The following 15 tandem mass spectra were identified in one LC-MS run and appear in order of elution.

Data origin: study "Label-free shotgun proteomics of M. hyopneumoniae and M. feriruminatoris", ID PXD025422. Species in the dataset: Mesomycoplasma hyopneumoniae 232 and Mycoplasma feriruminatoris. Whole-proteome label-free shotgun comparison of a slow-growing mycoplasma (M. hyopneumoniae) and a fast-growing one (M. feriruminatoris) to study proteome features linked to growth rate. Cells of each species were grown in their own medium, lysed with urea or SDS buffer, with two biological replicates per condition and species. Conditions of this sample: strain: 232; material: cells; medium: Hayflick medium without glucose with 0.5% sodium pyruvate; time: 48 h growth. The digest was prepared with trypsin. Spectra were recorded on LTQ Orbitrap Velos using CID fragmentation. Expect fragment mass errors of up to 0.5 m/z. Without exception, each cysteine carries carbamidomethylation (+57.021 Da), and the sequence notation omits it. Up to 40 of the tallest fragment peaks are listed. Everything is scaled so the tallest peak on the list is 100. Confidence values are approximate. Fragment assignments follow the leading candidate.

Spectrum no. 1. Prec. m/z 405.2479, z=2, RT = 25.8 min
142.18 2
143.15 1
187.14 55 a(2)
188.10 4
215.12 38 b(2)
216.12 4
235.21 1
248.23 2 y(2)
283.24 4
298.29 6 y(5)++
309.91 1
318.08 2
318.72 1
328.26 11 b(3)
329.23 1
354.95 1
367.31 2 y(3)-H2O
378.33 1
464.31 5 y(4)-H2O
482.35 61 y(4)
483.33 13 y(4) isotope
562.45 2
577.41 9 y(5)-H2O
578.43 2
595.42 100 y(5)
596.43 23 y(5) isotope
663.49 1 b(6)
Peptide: TIIPHTK
Chance of being right: 0.99
Elemental formula: C37H64N10O10; Share of listed intensity explained: 92%; Protein: Elongation factor Tu (tuf, Q600B6)

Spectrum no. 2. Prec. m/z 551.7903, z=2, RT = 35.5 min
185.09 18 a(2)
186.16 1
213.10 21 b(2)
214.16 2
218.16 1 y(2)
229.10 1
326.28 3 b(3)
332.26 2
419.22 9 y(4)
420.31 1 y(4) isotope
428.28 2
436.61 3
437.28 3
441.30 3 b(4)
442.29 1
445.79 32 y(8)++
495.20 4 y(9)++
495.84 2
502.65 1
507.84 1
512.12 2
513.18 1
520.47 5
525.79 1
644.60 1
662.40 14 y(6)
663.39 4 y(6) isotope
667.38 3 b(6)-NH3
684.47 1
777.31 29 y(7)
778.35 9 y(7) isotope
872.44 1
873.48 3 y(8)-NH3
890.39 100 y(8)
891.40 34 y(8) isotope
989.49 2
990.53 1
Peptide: LVLDNESNAK
Chance of being right: 0.99
Elemental formula: C46H79N13O18; Share of listed intensity explained: 89%; Protein: Lipoprotein B (mhp390, Q600R4)

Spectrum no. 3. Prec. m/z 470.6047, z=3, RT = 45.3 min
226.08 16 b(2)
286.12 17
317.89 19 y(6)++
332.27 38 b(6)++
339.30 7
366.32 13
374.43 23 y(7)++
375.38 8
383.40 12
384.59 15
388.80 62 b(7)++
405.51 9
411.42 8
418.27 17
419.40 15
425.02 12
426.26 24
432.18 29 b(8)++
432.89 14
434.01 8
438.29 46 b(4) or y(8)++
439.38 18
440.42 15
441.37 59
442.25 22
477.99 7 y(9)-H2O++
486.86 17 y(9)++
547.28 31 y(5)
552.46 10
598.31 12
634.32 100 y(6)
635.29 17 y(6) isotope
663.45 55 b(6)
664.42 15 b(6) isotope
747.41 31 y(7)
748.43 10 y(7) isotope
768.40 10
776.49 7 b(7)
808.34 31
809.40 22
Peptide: KPVIPQISSSPEK
Chance of being right: 0.90
Elemental formula: C63H108N16O20; Share of listed intensity explained: 58%; Protein: Uncharacterized protein (mhp493, Q600G2)

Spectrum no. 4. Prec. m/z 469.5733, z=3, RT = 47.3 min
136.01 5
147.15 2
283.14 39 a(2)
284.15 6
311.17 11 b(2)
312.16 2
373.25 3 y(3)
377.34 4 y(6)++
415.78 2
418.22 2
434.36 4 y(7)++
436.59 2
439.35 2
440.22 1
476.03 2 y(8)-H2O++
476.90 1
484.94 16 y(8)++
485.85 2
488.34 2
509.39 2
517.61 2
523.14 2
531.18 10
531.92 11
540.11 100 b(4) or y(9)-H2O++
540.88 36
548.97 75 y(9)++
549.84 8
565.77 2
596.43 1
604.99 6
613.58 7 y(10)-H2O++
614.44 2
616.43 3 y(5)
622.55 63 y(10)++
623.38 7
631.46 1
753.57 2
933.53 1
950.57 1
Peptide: YFQTNHQDLIK
Chance of being right: 0.99
Elemental formula: C64H95N17O19; Share of listed intensity explained: 73%; Protein: Uncharacterized protein (mhp366, Q600T8)

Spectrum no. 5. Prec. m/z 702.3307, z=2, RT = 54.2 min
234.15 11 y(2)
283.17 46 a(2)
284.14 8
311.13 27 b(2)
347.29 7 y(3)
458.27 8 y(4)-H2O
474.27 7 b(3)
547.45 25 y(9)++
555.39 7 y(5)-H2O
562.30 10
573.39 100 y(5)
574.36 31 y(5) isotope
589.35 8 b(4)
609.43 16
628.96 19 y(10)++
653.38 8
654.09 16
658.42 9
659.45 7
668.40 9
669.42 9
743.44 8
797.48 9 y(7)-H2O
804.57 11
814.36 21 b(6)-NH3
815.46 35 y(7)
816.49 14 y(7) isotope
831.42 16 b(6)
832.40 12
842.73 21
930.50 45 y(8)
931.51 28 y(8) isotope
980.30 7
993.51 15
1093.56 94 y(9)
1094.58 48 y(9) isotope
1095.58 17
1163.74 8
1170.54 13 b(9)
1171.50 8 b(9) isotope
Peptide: FYYDNQPEISK
Chance of being right: 0.99
Elemental formula: C65H90N14O21; Share of listed intensity explained: 77%; Protein: ABC transporter ATP binding protein (mhp023, Q602C7)

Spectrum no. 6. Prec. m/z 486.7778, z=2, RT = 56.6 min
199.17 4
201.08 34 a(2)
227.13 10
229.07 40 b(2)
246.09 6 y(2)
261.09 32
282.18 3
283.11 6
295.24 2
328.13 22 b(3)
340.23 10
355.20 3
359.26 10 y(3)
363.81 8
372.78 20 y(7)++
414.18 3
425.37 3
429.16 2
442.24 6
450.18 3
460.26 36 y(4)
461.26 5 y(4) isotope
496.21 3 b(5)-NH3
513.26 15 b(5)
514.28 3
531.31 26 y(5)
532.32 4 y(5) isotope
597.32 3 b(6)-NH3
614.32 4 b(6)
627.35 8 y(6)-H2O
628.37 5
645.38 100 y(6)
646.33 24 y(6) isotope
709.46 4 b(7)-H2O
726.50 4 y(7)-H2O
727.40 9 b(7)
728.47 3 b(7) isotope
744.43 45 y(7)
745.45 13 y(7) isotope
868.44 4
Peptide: DLVNATLAR
Chance of being right: 0.99
Elemental formula: C41H73N13O14; Share of listed intensity explained: 80%; Protein: Uncharacterized protein (mhp493, Q600G2)

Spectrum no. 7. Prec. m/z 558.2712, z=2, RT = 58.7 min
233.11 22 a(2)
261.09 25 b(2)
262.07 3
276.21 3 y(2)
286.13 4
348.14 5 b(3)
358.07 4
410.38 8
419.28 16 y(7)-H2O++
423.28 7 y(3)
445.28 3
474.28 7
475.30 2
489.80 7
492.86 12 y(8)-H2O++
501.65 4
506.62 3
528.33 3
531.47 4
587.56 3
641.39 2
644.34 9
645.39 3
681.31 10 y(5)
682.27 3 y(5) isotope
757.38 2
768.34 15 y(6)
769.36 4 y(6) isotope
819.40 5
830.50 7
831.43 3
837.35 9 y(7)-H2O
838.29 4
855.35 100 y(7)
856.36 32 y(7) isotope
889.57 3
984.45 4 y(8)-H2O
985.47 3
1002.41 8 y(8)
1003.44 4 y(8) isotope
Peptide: IFSSEEFTR
Chance of being right: 0.99
Elemental formula: C50H74N12O17; Share of listed intensity explained: 75%; Protein: DUF31 domain-containing protein (mhp244, Q601F8)

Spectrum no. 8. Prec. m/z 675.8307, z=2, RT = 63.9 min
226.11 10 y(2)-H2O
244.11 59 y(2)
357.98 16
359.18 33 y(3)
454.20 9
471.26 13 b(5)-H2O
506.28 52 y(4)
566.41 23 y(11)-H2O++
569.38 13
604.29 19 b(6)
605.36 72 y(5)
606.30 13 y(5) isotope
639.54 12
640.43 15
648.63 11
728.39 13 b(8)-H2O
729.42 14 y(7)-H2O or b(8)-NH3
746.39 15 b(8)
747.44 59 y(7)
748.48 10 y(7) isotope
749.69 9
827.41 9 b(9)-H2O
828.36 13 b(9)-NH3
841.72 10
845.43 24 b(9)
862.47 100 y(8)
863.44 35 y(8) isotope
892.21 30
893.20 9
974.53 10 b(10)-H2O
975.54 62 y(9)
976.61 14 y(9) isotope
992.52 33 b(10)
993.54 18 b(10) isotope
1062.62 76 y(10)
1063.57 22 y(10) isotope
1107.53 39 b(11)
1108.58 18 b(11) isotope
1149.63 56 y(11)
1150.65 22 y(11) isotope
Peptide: NSSSLDAAVFDPK
Chance of being right: 0.99
Elemental formula: C58H91N15O22; Share of listed intensity explained: 88%; Protein: P95 outer membrane protein (P95, Q601C2)

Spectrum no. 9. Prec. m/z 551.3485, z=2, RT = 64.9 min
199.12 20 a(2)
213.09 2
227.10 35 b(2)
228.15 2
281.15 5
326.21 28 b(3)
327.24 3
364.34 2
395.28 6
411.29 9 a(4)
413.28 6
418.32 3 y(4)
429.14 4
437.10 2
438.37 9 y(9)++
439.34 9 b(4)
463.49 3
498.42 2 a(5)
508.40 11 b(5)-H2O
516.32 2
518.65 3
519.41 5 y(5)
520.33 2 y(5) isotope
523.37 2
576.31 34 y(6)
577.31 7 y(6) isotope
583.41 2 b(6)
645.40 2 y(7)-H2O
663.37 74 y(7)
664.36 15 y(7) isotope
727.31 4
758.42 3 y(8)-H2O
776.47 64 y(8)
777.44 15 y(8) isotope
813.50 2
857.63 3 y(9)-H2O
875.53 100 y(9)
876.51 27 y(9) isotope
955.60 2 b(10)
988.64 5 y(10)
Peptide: ILVISGTSLAK
Chance of being right: 0.99
Elemental formula: C50H92N12O15; Share of listed intensity explained: 91%; Protein: 5-dehydro-2-deoxygluconokinase (iolC, Q601P9)

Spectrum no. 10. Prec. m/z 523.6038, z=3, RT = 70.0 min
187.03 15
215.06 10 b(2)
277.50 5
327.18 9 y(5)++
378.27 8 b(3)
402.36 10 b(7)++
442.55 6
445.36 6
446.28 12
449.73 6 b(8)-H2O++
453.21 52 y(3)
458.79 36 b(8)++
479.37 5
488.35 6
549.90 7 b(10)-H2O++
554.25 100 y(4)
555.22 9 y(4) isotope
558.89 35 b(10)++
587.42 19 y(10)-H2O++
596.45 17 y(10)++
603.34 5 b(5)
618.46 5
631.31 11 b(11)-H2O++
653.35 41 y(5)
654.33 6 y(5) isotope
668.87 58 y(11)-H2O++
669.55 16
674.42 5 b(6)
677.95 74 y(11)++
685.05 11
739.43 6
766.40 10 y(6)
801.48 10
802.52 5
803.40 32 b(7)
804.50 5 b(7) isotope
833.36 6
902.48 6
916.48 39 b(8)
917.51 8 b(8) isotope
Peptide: TIYPQAELVTYDR
Chance of being right: 0.99
Elemental formula: C71H109N17O23; Share of listed intensity explained: 84%; Protein: NADH oxidase (NOxase) (nox, Q601A3)

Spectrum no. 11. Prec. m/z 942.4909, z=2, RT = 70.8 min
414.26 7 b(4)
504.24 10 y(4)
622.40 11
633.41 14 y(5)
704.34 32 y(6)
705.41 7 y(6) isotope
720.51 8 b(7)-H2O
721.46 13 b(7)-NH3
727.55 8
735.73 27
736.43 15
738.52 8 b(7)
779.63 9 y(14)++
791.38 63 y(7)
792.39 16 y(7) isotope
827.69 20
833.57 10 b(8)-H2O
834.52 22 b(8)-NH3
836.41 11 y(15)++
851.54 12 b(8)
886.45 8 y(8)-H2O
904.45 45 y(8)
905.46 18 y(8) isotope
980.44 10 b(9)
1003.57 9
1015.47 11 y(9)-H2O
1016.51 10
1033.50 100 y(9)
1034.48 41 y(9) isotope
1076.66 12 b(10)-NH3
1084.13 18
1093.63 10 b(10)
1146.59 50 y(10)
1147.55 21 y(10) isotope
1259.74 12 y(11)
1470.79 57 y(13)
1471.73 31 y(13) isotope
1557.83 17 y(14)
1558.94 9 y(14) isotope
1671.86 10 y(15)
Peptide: IVNSPNLIELSAENNEK
Chance of being right: 0.99
Elemental formula: C80H134N22O30; Share of listed intensity explained: 86%; Protein: Lipoprotein (mhp695, Q5ZZL3)

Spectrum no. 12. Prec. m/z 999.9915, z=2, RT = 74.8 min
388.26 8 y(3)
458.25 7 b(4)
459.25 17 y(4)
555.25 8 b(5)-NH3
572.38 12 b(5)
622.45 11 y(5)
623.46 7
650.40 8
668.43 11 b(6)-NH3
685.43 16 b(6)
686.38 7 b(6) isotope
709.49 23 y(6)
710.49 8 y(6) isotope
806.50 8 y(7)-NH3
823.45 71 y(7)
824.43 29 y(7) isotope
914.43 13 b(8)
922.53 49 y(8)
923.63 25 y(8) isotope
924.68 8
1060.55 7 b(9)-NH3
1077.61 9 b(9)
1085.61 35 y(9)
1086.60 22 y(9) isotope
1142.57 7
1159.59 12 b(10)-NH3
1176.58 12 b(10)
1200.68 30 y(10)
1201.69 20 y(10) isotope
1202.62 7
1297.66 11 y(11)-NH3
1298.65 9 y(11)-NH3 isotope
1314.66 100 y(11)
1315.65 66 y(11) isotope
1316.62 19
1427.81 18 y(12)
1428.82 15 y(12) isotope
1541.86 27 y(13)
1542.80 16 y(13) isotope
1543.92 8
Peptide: ITNENINDYVNSYALQK
Chance of being right: 0.99
Elemental formula: C87H135N23O31; Share of listed intensity explained: 92%; Protein: Mannnose-6 phosphate isomerase (pmi, Q600G3)

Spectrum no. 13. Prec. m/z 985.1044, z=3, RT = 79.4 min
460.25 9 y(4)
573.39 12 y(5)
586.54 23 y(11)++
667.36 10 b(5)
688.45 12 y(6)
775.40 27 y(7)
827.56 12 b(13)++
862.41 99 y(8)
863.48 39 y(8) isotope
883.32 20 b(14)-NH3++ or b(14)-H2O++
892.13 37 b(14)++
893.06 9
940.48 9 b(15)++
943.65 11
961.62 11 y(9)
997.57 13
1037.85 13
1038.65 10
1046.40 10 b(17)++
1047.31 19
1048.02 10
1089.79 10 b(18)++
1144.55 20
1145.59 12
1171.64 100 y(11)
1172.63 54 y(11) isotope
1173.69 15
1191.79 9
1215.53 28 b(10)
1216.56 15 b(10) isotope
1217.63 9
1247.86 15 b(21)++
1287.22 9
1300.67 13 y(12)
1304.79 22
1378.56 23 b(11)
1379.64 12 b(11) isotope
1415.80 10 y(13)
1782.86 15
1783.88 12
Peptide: M(+15.99)REYANESFAYCDEPIVSSDIIGDR
Chance of being right: 0.99
Elemental formula: C125H189N33O46S2; Share of listed intensity explained: 74%; Protein: Glyceraldehyde-3-phosphate dehydrogenase (gap, Q602B4)

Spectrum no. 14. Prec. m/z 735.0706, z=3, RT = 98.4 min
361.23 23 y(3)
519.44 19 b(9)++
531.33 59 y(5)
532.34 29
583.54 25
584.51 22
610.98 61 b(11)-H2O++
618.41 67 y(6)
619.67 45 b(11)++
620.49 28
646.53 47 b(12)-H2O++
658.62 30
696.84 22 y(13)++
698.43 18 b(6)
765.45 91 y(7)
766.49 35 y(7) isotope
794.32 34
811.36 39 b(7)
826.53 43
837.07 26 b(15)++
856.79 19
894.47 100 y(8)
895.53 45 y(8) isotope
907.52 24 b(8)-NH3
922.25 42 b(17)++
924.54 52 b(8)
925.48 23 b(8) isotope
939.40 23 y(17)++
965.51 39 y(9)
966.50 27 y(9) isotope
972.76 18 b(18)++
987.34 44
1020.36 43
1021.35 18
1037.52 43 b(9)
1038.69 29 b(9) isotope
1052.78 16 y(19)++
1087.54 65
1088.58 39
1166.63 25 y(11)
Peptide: VINQENLLINSAEFSGLTIK
Chance of being right: 0.99
Elemental formula: C98H163N25O32; Share of listed intensity explained: 71%; Protein: Leucine--tRNA ligase (leuS, Q5ZZP0)

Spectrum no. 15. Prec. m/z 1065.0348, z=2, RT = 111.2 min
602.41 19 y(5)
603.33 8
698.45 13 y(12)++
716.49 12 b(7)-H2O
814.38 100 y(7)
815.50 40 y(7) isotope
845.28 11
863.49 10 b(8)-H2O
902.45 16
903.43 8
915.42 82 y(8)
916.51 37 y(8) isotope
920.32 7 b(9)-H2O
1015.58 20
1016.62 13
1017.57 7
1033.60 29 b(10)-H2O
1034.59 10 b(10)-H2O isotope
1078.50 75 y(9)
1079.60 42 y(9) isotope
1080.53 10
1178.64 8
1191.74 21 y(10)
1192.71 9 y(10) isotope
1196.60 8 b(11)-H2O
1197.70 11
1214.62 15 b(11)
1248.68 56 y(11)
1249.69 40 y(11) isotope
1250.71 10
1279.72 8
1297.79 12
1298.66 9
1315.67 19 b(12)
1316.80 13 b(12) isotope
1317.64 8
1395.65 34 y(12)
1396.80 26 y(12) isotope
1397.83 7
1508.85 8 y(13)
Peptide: STLMSTLFGIYTPDEGQIR
Chance of being right: 0.90
Elemental formula: C94H149N23O31S; Share of listed intensity explained: 81%